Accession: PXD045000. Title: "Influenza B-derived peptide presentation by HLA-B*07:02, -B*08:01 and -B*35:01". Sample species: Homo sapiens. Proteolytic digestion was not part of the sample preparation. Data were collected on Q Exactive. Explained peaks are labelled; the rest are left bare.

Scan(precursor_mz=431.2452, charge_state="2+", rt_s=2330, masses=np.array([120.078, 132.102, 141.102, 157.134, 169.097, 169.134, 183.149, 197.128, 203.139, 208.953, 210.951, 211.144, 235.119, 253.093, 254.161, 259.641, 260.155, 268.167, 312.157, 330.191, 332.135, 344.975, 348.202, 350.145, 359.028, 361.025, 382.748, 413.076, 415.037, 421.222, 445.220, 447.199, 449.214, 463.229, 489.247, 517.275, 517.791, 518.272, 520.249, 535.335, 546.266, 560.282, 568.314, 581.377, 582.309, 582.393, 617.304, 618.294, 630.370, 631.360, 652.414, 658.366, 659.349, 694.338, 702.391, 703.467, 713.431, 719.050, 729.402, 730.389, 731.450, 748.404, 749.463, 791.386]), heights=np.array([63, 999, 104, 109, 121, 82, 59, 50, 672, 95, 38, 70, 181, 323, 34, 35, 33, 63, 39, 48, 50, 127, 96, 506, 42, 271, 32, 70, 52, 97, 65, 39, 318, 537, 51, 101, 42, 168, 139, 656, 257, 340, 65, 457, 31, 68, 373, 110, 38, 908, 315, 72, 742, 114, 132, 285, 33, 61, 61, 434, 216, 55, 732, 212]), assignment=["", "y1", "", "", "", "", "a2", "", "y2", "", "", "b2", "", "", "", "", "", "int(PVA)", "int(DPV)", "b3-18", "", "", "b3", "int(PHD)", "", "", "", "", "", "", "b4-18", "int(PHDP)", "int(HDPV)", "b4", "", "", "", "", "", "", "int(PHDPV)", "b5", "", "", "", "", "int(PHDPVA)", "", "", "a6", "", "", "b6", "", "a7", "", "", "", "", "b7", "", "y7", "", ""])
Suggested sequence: IPHDPVAL (99%)
Modified residues: none | Theoretical neutral mass: 860.4756 Da | Error: +0.3 ppm | Backbone bonds with an ion: 7 of 7 | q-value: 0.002 | Taxon: Homo sapiens | Order taken from the database: none